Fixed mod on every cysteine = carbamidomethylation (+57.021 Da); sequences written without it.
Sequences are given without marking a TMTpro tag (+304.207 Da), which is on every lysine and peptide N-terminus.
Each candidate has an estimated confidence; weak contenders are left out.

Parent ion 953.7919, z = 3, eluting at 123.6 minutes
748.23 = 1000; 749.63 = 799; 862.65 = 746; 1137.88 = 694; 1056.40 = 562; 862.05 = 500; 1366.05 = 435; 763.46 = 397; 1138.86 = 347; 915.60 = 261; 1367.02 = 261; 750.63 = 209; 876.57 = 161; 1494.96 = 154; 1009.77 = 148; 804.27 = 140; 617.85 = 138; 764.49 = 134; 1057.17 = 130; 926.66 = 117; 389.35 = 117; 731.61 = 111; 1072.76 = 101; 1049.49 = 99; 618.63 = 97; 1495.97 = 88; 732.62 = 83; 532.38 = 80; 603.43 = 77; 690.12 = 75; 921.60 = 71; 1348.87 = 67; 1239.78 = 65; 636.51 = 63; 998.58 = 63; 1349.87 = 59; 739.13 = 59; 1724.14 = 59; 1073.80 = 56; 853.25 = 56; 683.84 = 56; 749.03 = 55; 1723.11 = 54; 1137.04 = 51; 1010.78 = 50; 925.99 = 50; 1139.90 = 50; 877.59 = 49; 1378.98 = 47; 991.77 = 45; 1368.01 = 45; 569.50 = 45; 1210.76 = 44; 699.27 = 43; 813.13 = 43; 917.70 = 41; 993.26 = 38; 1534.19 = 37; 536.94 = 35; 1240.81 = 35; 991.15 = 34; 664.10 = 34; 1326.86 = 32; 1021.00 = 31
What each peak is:
- 532.38: y5
- 603.43: y6
- 763.46: y7
- 876.57: y8
- 1072.76: y10
- 536.94: y10++
- 1239.78: y11
- 1326.86: y12
- 664.10: y12++
- 1494.96: y14
- 748.23: y14++
- 862.05: y16++
- 925.99: y17++
- 1056.40: y19++
- 636.51: b3
- 749.63: b4
- 1009.77: b6
- 1137.88: b7
- 1366.05: b9
- 1049.49: b16++
- 739.13: y14-H2O++
- 813.13: y16-H3PO4++
- 853.25: y16-H2O++
- 998.58: y18-H2O++
- 731.61: b4-H2O
- 991.77: b6-H2O
- 1348.87: b9-NH3
- 750.63: b4 13C
- 764.49: y7 13C
- 877.59: y8 13C
- 1010.78: b6 13C
- 1073.80: y10 13C
- 1138.86: b7 13C
- 1240.81: y11 13C
- 1349.87: b9-NH3 13C
- 1367.02: b9 13C
- 1495.97: y14 13C
Candidate peptides: {"VMTIPYQPMPASS(+79.97)PVICAGGQDR": "90%", "VMTIPYQPMPAS(+79.97)SPVICAGGQDR": "10%"}
These differ only in where the modification sits.
Theoretical neutral mass: 2858.3491 Da
Mass error: +1.7 ppm
Backbone bonds with an ion: 12 of 22
From protein: Poly(rC)-binding protein 1 (PCBP1, Q15365)
Position in protein: 178-200
Taxon: Homo sapiens
Observed mass: 2858.354 Da

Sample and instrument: The biological material was derived from Homo sapiens. Recorded for this sample: strain: Ramos; material: cells. The proteins were cleaved with trypsin. The technique used to fragment the peptides was CID. Low-resolution MS/MS; allow 0.5 m/z on fragment masses.